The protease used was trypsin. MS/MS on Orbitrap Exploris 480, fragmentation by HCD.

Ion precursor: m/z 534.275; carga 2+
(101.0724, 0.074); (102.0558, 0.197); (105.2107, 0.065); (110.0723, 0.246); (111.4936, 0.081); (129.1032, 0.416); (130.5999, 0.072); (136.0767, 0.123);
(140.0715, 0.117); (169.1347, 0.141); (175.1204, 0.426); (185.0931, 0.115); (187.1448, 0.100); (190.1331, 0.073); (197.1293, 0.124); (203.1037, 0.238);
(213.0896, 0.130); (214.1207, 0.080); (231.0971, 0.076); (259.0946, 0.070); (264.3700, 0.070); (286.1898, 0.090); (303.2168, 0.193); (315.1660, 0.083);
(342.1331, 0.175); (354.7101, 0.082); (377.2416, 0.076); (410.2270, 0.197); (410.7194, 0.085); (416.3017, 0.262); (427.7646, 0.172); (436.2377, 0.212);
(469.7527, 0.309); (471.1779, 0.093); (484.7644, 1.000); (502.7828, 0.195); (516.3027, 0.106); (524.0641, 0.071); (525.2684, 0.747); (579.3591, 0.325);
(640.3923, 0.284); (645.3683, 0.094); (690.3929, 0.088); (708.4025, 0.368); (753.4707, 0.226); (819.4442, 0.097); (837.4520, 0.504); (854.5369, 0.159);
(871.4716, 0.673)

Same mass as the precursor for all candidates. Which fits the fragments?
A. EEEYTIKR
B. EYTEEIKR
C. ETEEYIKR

Answer C: ETEEYIKR.

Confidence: 0.99
Annotated peaks: y1 175.12; y2 303.22; y3 416.30; y4 579.36; y5 708.40; y5^2 354.71; y6 837.45; y7^2 469.75; b2 231.10; y2-17 286.19; y5-18 690.39; y6-18 819.44; y6-18^2 410.23; y6-17^2 410.72; b2-18 213.09; b3-18 342.13; b4-18 471.18; a1 102.06; a2 203.10; precursor-18^2 525.27; internal EE 259.09; imm Y 136.08